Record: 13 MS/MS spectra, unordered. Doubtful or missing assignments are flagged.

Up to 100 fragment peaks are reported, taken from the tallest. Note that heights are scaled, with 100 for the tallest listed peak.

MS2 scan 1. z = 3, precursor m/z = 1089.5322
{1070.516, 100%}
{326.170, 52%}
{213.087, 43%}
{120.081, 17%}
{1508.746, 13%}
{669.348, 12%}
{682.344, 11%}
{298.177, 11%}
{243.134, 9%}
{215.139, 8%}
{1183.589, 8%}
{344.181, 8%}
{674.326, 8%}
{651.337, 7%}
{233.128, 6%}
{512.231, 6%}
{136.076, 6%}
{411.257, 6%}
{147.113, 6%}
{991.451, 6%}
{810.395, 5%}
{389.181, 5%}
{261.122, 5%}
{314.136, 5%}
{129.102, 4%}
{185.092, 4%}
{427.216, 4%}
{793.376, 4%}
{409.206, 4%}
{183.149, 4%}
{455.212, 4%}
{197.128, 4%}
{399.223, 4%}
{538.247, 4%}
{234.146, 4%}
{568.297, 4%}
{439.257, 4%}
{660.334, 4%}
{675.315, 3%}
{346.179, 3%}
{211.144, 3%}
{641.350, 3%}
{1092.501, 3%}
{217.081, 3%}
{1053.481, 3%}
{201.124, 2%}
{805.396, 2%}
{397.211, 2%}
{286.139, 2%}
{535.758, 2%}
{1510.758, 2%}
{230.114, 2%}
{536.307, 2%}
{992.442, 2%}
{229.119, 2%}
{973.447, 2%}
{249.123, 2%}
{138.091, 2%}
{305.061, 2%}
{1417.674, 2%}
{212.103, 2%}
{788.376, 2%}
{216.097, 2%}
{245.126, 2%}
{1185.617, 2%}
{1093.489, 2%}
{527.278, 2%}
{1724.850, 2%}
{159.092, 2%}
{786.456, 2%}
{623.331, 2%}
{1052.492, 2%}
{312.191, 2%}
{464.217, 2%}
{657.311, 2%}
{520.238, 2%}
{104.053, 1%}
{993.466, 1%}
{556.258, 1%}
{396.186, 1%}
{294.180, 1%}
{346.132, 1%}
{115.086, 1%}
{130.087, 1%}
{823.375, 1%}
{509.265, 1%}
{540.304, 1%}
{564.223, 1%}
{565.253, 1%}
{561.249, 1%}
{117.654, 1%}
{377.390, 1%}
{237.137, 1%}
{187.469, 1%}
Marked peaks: no ion series assigned
Leading candidate: no confident match
Measured neutral mass: 3265.575 Da

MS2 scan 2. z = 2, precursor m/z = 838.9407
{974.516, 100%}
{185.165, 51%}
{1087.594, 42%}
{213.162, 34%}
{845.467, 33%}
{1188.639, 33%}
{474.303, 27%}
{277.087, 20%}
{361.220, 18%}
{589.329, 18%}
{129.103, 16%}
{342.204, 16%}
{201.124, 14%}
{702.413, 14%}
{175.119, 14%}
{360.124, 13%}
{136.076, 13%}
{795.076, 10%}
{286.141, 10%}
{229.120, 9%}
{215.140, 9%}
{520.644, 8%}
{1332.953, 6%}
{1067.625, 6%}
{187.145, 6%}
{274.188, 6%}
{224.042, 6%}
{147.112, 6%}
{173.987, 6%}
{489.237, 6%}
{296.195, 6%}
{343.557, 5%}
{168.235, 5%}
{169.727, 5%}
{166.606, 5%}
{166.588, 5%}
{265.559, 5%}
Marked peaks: y_1 +R = 175.119, y_2 +V = 274.188, y_3 +S = 361.220, y_4 +L = 474.303, y_5 +D = 589.329, y_6 +L = 702.413, y_7 +E(me) = 845.467, y_8 +E = 974.516, y_9 +I = 1087.594, y_10 +T = 1188.639, b_2 +VL = 213.162, b_3 +E = 342.204, b_4 +M(ox) = 489.237, a_2 = 185.165, int(TI-CO) = 187.145, int(LS) = 201.124, int(TI) = 215.140, int(LD) = 229.120, int(EM(ox)) = 277.087
Leading candidate: VLEM(ox)TIEE(me)LDLSVR 85%
PTMs: oxidation on M4 and methylation on E8
Bond coverage: 12 of 13
Organism: Bacillus subtilis
Measured neutral mass: 1675.867 Da
Order not fixed by the main ion series: V1-L2

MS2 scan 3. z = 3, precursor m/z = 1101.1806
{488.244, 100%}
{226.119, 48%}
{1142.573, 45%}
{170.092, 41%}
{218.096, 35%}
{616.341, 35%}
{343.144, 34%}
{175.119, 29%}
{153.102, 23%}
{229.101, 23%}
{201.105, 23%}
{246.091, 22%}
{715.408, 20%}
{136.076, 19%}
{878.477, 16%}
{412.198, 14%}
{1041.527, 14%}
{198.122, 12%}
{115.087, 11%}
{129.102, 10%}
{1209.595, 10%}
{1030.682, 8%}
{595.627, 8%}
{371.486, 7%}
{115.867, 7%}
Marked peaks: y_1 +R = 175.119, y_4 +PSE = 488.244, y_5 +K = 616.341, y_6 +V = 715.408, y_7 +Y = 878.477, y_8 +Y = 1041.527, y_9 +T = 1142.573, b_2 +NM = 246.091, b_3 +P = 343.144, a_2 = 218.096, int(PQ-CO) = 198.122, int(MP-CO) = 201.105, int(PQ) = 226.119, int(MP) = 229.101, int(PQW) = 412.198, Imm-Y = 136.076
Leading candidate: NMPMPQWGGDLNSLNFDEITYYVKPSER 90%
PTMs: none
Bond coverage: 9 of 27
Organism: Bacillus subtilis
Measured neutral mass: 3300.520 Da
Cleavage: one end was not made by the enzyme
Order not fixed by the main ion series: N1-M2, M4-I19, P25-E27

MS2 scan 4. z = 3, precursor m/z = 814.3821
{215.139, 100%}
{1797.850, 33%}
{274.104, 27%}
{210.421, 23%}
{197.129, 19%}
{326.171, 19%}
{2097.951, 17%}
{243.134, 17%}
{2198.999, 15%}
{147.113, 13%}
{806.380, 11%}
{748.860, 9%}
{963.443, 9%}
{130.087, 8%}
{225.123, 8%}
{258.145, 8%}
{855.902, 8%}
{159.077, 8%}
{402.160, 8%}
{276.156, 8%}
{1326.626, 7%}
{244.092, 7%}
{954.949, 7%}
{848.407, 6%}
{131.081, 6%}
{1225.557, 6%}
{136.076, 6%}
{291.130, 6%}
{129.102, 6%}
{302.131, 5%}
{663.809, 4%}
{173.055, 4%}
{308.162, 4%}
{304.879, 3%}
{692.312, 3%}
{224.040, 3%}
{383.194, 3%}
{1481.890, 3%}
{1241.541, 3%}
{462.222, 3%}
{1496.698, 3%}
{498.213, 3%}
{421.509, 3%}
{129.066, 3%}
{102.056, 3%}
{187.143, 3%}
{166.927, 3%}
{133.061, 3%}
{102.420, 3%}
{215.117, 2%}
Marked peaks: y_1 +K = 147.113, y_2 +E = 276.156, y_4 +GE = 462.222, y_6 +ET = 692.312, y_7 +R = 848.407, y_8 +D = 963.443, y_10 +YV = 1225.557, y_11 +T = 1326.626, y_11^2 = 663.809, y_13 +GI = 1496.698, y_13^2 = 748.860, y_14^2 +N(deam) = 806.380, y_15^2 +V = 855.902, y_16 +S = 1797.850, y_19 +GDQ = 2097.951, y_20 +T = 2198.999, b_2 +EI = 243.134, y_1-H2O = 129.102, y_1-NH3 = 130.087, y_2-H2O = 258.145, y_17-NH3^2 = 954.949, b_2-H2O = 225.123, b_3-H2O = 326.171, b_4-H2O = 383.194, b_5-H2O = 498.213, a_1 = 102.056, a_2 = 215.139, int(TG-CO) = 131.081, int(TG) = 159.077, int(GD) = 173.055, int(DQ) = 244.092, int(TGD) = 274.104, int(TGDQ) = 402.160, Imm-Y = 136.076
Leading candidate: EITGDQSVN(deam)GITYVDRETGEEK 99%
PTMs: deamidation on N9
Bond coverage: 14 of 21
Organism: Bacillus subtilis
Measured neutral mass: 2440.124 Da
Order not fixed by the main ion series: E1-I2, G4-Q6, G10-I11, Y13-V14, E17-T18, G19-E20

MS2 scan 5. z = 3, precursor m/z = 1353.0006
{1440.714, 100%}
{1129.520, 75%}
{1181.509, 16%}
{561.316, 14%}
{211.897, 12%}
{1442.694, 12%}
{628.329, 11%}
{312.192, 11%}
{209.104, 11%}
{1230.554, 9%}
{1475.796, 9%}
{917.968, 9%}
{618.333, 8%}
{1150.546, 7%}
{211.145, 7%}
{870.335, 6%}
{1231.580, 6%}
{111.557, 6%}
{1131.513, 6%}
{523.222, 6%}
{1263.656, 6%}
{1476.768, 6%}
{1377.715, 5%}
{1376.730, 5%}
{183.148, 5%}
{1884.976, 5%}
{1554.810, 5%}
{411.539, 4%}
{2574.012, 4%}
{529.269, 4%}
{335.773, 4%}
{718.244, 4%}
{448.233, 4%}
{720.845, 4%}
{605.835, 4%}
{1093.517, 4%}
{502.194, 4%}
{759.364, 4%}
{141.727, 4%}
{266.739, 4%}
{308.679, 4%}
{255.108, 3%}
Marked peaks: y_5 = 529.269, y_6 +V = 628.329, y_7 +M = 759.364, y_11 = 1129.520, y_12 +T = 1230.554, y_14 +PL = 1440.714, y_14^2 = 720.845, b_2 +HA = 209.104, b_5 +PAA = 448.233, b_6 +I = 561.316, b_7 +G = 618.333, b_12 = 1150.546, b_13 +I = 1263.656, b_14 +I = 1376.730, b_15 +V = 1475.796, b_18^2 +NNM = 917.968, int(IP-CO) = 183.148, int(IP) = 211.145, int(PLT) = 312.192, int(PSGEM) = 502.194
Leading candidate: HAPAAIGPYSQGIIVNNMFYSSGQIPLTPSGEMVN(-nh3)GDIK 35%
Measured neutral mass: 4055.980 Da

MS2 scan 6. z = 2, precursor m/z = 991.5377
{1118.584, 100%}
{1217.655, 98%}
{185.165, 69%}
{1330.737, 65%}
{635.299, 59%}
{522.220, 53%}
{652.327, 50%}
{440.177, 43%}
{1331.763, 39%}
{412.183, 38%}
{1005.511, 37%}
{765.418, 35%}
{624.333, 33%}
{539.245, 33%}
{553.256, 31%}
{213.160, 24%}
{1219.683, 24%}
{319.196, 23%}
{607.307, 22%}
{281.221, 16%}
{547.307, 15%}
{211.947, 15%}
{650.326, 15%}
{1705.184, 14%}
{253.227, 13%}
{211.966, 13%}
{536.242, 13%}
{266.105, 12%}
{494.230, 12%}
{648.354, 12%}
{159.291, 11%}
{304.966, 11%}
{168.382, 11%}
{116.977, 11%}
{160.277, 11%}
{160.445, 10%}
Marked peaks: y_3 +TAK = 319.196, y_5 +LD = 547.307, y_6 +T = 648.354, y_9 +EDL = 1005.511, y_10 +L = 1118.584, y_11 +V = 1217.655, y_12 +I = 1330.737, b_2 +VI = 213.160, b_5 +DN(-nh3)N = 539.245, b_6 +I = 652.327, b_7 +I = 765.418, b_5-NH3 = 522.220, b_6-NH3 = 635.299, a_2 = 185.165, a_6 = 624.333, int(IDN(-nh3)N) = 440.177
Leading candidate: VIDN(-nh3)NIIVLEDLTLDTAK 35%; alternatively VIDNN(-nh3)IIVLEDLTLDTAK 35%
The site of the modification is ambiguous.
Measured neutral mass: 1981.061 Da

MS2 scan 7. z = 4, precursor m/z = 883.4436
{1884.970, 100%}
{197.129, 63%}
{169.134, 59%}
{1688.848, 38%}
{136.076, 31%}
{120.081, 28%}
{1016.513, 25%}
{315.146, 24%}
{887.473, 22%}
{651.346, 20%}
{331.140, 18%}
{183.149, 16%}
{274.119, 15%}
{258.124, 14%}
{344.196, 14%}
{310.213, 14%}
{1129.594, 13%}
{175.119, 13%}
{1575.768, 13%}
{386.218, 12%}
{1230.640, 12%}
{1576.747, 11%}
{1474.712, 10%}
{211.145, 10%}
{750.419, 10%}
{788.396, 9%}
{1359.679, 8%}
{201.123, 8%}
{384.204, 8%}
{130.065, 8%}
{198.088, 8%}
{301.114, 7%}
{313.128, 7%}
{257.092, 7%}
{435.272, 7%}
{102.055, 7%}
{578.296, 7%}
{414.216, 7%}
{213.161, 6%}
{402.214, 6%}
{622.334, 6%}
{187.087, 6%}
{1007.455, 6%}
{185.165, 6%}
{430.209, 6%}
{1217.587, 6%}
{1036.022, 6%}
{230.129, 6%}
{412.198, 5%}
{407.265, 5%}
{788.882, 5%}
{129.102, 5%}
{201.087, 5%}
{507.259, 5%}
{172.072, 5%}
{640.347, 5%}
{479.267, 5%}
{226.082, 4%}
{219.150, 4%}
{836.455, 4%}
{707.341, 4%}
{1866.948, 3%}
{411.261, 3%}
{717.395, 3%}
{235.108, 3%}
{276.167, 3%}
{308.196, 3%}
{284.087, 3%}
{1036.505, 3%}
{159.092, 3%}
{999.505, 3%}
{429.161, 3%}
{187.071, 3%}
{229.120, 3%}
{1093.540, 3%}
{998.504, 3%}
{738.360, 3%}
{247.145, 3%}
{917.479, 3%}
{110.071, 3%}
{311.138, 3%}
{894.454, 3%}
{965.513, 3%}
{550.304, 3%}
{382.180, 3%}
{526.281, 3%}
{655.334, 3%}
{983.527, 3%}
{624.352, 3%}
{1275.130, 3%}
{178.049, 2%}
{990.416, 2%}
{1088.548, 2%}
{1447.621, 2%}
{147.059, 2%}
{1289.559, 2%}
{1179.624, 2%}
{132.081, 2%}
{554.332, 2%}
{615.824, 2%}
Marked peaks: y_1 +R = 175.119, y_3 +LF = 435.272, y_5 +SE = 651.346, y_6 +V = 750.419, y_7 +H = 887.473, y_8 +E = 1016.513, y_9 +I = 1129.594, y_10 +T = 1230.640, y_10^2 = 615.824, y_11 +E = 1359.679, y_12 +D = 1474.712, y_13 +T = 1575.768, y_13^2 = 788.396, y_14 +I = 1688.848, b_2 +AW = 258.124, b_3 +G = 315.146, b_4 +V = 414.216, b_6 +PI = 624.352, y_8-H2O = 998.504, y_8-NH3 = 999.505, a_2 = 230.129, a_4 = 386.218, int(PIP) = 308.196, int(VPI) = 310.213, int(PVF) = 344.196, int(VPIP) = 407.265, int(PVFY) = 507.259, int(PIPVF) = 554.332, int(PVFYA) = 578.296, int(PVFYAE) = 707.341, int(PIPVFY) = 717.395, Imm-E = 102.055, Imm-H = 110.071, Imm-F = 120.081, Imm-Y = 136.076, Imm-W = 159.092
Leading candidate: AWGVPIPVFYAEN(deam)GEPIITDETIEHVSELFR via the M+1 peak 90%
PTMs: deamidation on N13
Bond coverage: 16 of 30
Organism: Bacillus subtilis
Measured neutral mass: 3529.745 Da (M+1 peak)
Order not fixed by the main ion series: A1-W2, P5-I6, P7-I17, S27-E28, L29-F30

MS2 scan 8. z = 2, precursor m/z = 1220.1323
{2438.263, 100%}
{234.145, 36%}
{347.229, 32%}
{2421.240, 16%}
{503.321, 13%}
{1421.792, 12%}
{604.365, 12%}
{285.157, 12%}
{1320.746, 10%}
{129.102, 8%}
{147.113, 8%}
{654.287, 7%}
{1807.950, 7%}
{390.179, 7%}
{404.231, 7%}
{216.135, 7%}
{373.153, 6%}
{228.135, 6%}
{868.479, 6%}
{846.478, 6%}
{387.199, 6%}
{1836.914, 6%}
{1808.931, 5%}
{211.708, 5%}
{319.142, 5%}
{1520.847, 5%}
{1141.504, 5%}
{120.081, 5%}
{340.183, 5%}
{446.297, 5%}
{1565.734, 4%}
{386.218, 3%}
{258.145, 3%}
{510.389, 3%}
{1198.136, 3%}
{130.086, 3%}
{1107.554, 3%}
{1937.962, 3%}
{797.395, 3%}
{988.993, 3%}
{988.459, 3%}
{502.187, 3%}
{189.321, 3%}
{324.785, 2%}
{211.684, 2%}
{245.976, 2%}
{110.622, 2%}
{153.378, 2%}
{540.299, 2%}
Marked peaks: y_1 +K = 147.113, y_2 +S = 234.145, y_3 +I = 347.229, y_4 +V = 446.297, y_5 +G = 503.321, y_6 +T = 604.365, y_8 +LE(na) = 868.479, y_12 = 1320.746, y_13 +T = 1421.792, y_14 +V = 1520.847, y_17 +GTE = 1807.950, b_2 +LN = 228.135, b_3 +G = 285.157, y_1-H2O = 129.102, y_1-NH3 = 130.086, y_2-H2O = 216.135, int(TGV) = 258.145, int(NGF) = 319.142, int(NGFA) = 390.179, Imm-F = 120.081
Leading candidate: LNGFAEGTEVTPELLLETGVISK, carrying a sodium ion in place of a proton (+21.982 Da) at an undetermined site 90%
Organism: Bacillus subtilis
Measured neutral mass: 2438.250 Da

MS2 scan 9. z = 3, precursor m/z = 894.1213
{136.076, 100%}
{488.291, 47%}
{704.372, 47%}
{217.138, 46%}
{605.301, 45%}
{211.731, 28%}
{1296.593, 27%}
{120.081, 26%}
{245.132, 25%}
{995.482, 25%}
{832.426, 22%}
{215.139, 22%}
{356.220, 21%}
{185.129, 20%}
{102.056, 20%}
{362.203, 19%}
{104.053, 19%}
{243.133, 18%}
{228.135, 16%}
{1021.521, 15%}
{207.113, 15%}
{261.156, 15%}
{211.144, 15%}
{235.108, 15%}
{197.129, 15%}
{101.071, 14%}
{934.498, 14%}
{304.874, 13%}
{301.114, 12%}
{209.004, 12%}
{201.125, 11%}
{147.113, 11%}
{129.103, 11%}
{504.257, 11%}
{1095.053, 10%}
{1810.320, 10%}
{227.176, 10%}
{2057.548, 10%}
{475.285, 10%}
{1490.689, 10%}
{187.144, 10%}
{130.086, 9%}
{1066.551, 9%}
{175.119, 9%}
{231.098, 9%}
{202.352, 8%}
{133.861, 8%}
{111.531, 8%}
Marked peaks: y_1 +R = 175.119, y_4 +QNS = 504.257, y_5 +T = 605.301, y_6 +V = 704.372, y_7 +Q = 832.426, y_8 +Y = 995.482, y_11 +TEA = 1296.593, y_18^2 = 1021.521, b_2 +ML = 245.132, a_2 = 217.138, int(AL) = 185.129, int(LT-CO) = 187.144, int(LT-H2O) = 197.129, int(VT) = 201.125, int(AY-CO) = 207.113, int(LT) = 215.139, int(LL) = 227.176, int(QV) = 228.135, int(TE) = 231.098, int(AY) = 235.108, int(DNA) = 301.114, Imm-Q = 101.071, Imm-E = 102.056, Imm-M = 104.053, Imm-Y = 136.076
Leading candidate: MLYDNALLLTAYTEAYQVTQNSR via the M+2 peak 85%; alternatively MLYDN(deam)ALLLTAYTEAYQVTQNSR via the M+1 peak 5%
The 1 Da shift has two readings: isotope or deamidation.
PTMs: none
Bond coverage: 9 of 22
Organism: Bacillus subtilis
Measured neutral mass: 2679.342 Da (M+2 peak)
Order not fixed by the main ion series: M1-L2, Y3-N5, A6-Y12, T13-A15, Q20-S22

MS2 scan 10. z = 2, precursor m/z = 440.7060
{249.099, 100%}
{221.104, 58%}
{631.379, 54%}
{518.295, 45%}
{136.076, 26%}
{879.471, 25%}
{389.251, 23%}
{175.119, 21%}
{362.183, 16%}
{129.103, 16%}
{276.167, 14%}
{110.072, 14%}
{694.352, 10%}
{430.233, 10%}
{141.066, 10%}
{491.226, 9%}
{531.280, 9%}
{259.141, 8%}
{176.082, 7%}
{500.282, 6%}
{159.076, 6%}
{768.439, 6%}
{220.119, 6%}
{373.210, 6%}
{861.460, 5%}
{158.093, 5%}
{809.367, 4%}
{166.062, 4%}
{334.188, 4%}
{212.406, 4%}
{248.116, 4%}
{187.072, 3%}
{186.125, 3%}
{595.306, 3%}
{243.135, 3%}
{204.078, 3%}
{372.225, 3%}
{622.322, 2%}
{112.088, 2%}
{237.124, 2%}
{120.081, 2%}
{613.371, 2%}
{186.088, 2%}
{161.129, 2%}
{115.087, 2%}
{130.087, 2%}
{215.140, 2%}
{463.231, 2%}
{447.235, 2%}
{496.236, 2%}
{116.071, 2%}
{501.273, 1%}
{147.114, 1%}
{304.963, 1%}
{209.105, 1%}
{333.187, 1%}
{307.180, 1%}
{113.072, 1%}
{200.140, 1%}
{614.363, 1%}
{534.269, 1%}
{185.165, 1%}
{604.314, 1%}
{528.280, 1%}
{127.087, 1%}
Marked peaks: no ion series assigned
Leading candidate: none found
Measured neutral mass: 879.397 Da

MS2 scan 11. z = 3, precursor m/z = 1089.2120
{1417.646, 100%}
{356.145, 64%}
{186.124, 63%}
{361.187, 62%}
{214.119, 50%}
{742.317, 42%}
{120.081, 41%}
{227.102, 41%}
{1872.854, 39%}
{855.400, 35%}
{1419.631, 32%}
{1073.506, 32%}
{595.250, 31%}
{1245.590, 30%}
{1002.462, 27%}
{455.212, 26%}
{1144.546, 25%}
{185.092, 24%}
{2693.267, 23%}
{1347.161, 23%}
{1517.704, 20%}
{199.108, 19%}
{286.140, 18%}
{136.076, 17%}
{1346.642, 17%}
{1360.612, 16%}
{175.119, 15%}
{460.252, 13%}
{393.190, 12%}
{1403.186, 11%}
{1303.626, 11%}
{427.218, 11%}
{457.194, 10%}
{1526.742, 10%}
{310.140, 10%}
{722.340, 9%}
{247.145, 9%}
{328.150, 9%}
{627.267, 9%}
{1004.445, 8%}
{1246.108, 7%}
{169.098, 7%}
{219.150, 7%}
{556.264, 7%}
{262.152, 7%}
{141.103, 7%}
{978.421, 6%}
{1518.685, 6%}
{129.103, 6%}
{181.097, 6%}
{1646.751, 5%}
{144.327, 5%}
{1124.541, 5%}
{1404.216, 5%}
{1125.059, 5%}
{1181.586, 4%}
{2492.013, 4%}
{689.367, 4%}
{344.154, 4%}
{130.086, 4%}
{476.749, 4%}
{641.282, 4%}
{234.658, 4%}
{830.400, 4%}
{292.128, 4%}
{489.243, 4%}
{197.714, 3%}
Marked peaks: y_1 +R = 175.119, y_11^2 = 689.367, y_18^2 = 1125.059, y_19^2 +I = 1181.586, y_20^2 +E = 1246.108, y_21^2 +D = 1303.626, y_22 +S = 2693.267, y_22^2 = 1347.161, y_25^2 +FVL = 1526.742, b_2 +NV = 214.119, b_3 +F = 361.187, b_4 +V = 460.252, b_3-NH3 = 344.154, a_2 = 186.124, Imm-F = 120.081, Imm-Y = 136.076
Leading candidate: NVFVLSDEIYSELTYDR(me)PHYSIANHLR 25%
Measured neutral mass: 3264.614 Da

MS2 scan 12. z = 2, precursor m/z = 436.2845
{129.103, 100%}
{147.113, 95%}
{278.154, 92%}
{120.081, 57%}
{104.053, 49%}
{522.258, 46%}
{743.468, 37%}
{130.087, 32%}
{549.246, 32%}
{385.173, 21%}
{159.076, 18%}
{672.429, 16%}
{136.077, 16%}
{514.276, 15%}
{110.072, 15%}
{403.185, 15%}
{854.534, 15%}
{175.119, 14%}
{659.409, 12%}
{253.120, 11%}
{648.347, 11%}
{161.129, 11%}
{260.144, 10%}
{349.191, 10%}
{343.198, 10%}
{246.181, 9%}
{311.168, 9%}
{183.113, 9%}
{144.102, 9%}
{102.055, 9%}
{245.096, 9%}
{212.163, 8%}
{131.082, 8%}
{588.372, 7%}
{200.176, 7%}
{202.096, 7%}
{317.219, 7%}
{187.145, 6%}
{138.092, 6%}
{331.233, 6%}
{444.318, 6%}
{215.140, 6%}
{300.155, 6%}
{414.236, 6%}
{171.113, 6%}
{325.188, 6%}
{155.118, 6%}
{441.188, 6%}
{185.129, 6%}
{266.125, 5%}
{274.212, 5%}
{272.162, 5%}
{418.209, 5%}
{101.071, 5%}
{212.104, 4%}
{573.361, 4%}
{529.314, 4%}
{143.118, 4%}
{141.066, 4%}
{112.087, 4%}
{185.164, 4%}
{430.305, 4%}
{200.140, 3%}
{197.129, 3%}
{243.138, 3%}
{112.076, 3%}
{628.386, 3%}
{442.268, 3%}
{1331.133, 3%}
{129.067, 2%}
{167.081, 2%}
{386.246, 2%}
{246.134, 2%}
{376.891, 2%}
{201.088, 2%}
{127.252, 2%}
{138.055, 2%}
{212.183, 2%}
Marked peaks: y_1 +K = 147.113, y_3 +GL = 317.219, y_4 +L = 430.305, y_5 +E(me) = 573.361, y_6 +V = 672.429, y_7 +A = 743.468, b_2 +KA = 200.140, b_4 +VE(me) = 442.268, y_1-H2O = 129.103, y_1-NH3 = 130.087, b_2-NH3 = 183.113
Leading candidate: KAVE(me)LGLK 85%
PTMs: methylation on E4
Bond coverage: 6 of 7
Organism: Bacillus subtilis
Measured neutral mass: 870.554 Da
Order not fixed by the main ion series: G6-L7

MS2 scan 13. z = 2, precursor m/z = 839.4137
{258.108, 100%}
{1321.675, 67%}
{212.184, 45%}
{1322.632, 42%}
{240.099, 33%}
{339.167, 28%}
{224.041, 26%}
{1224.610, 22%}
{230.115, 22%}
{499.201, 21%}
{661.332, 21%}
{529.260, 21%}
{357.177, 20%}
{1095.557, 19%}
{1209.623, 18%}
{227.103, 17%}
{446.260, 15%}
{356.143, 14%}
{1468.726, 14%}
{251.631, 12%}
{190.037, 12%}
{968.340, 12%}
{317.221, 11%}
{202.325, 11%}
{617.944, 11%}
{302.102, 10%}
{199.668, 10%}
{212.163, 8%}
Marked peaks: y_3 +LGK = 317.221, y_4 +E = 446.260, y_9 = 1095.557, y_10 +E = 1224.610, y_11 +P = 1321.675, y_11^2 = 661.332, b_2 +QE = 258.108, b_3 +V = 357.177, b_2-H2O = 240.099, b_3-H2O = 339.167, a_2 = 230.115, int(PE) = 227.103, int(PEE(me)E) = 499.201
Leading candidate: QEVPEE(me)EYTIELGK 20%; alternatively QEVPEEE(me)YTIELGK 20%
The site of the modification is ambiguous.
Measured neutral mass: 1676.813 Da

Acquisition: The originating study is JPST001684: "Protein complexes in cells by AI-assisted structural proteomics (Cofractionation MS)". The material is from Bacillus subtilis subsp. subtilis str. 168. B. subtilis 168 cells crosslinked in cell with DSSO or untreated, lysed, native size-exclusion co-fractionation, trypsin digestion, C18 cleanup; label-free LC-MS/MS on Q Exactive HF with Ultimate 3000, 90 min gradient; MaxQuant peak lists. Protease for the digest: trypsin.